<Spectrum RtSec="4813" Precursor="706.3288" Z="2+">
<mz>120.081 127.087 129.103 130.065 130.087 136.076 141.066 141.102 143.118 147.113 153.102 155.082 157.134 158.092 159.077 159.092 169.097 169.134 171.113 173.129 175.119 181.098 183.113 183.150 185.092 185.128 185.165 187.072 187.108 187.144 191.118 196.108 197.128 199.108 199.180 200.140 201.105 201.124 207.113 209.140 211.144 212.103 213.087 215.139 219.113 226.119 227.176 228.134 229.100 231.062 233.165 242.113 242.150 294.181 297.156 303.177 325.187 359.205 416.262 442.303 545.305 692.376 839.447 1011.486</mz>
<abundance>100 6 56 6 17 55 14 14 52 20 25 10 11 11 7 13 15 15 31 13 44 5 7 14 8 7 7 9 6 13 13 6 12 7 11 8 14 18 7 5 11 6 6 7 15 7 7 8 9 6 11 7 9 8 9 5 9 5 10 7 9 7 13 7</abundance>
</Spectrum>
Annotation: 175.119: y1 +R, 303.177: y2 +Q, 416.262: y3 +L, 545.305: y4 +E, 692.376: y5 +F, 839.447: y6 +F, 1011.486: y8 +GD, 171.113: b2 +VA, 158.092: y1-NH3, 153.102: b2-H2O, 143.118: a2, 120.081: Imm-F
Peptide candidates:
- VADDGDFFELQR, 0.99
Elemental formula: C62H90N16O22; Monoisotopic mass: 1410.6416 Da; Precursor error: +1.1 ppm; Explained intensity: 35%; Bond coverage: 8 of 11; Source protein: Acyl-CoA carboxylase subunit beta (E4Q23_03555, A0ABX1TRP3); Protein positions: 290-301; Order taken from the database: V1-A2, G5-D6

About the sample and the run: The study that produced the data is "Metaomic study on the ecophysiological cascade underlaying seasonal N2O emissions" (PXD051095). Sample details: organism: wastewater treatment plant microbial community; extract: total protein, tryptic peptides. Digestion: trypsin. Acquisition details: instrument Q Exactive Plus, fragmentation HCD.